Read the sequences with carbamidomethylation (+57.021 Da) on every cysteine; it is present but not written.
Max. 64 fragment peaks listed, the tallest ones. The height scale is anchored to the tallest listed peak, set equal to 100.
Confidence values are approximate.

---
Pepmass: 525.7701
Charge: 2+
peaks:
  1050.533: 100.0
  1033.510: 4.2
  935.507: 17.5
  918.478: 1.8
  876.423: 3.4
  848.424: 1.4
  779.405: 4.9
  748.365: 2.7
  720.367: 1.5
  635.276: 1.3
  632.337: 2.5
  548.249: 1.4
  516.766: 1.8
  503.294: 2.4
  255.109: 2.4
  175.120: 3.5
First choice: DRFESLQR - confident, 99%
PTMs: none; Elemental formula: C44H71N15O15; Theoretical neutral mass: 1049.5254 Da; Mass error: +0.2 ppm; Bond coverage: 7 of 7; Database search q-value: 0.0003; Observed mass: 1049.526 Da; Order taken from the database: none
Matched peaks: 1050.533: prec, 935.507: y(7), 779.405: y(6), 175.120: y(1), 876.423: b(7), 748.365: b(6), 632.337: y(5), 255.109: b(2)-NH3, 503.294: y(4), 516.766: prec-H2O 2+, 918.478: y(7)-NH3, 720.367: a(6), 548.249: b(4), 848.424: a(7), 635.276: b(5)

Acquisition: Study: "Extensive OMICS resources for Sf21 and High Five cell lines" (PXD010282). The study covers Spodoptera frugiperda and Trichoplusia ni. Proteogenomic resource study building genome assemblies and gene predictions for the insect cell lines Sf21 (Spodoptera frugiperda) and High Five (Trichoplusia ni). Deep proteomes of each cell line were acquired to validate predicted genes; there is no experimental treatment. Conditions of this sample: strain: High Five; material: cells; extract: tryptic peptides, high pH reversed-phase prefractionated; method: MaxQuant Andromeda peak list, HCD FTMS. Enzymatic digestion was performed using trypsin. Charge deconvolution was applied to those fragments whose charge was readable.